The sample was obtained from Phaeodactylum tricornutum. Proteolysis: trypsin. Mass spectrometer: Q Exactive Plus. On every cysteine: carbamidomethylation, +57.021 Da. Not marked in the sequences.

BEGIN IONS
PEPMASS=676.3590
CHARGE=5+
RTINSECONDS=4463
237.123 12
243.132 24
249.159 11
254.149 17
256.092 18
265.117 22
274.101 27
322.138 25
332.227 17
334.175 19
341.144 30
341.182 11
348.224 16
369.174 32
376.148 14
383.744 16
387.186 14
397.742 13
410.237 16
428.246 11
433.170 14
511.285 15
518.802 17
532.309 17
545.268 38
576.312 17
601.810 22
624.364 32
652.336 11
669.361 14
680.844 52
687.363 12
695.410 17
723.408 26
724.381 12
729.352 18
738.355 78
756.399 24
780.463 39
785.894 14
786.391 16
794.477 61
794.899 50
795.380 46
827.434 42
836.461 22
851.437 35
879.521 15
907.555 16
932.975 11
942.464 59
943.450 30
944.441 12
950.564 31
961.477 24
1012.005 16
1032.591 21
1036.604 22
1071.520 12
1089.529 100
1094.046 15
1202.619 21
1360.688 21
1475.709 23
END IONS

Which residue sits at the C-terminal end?
Residue: lysine (K).

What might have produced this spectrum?
GVPLKGDIVAIEYTGYLIDGTIFDASHAEGKK (confidence 99%)

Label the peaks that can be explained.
[(332.227, "y3"), (532.309, "y5"), (669.361, "y6"), (756.399, "y7"), (827.434, "y8"), (942.464, "y9"), (1089.529, "y10"), (545.268, "y10^2"), (1202.619, "y11"), (601.810, "y11^2"), (652.336, "y12^2"), (1360.688, "y13"), (680.844, "y13^2"), (1475.709, "y14"), (738.355, "y14^2"), (794.899, "y15^2"), (851.437, "y16^2"), (932.975, "y17^2"), (961.477, "y18^2"), (1012.005, "y19^2"), (729.352, "y20^3"), (254.149, "b3"), (780.463, "b8"), (879.521, "b9"), (950.564, "b10"), (1071.520, "y10-H2O"), (785.894, "y15-H2O^2"), (786.391, "y15-NH3^2"), (237.123, "int(YT-CO)"), (243.132, "int(IE)"), (256.092, "int(DGT-H2O)"), (265.117, "int(YT)"), (274.101, "int(DGT)"), (322.138, "int(YTG)"), (334.175, "int(GYL)"), (387.186, "int(IDGT)"), (511.285, "int(PLKGD)")]

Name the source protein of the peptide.
peptidylprolyl isomerase (PTTT1_LOCUS37537, A0A8J9X628), residues 18 to 49.

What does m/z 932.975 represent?
Ion: y17^2. m/z: 932.975. Corresponds to the last 17 residues (YLIDGTIFDASHAEGKK), charge 2+.

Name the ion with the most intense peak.
The signal at m/z 1089.529 is annotated y10: the last 10 residues (FDASHAEGKK), charge 1+.

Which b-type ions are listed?
b3, b8, b9 and b10.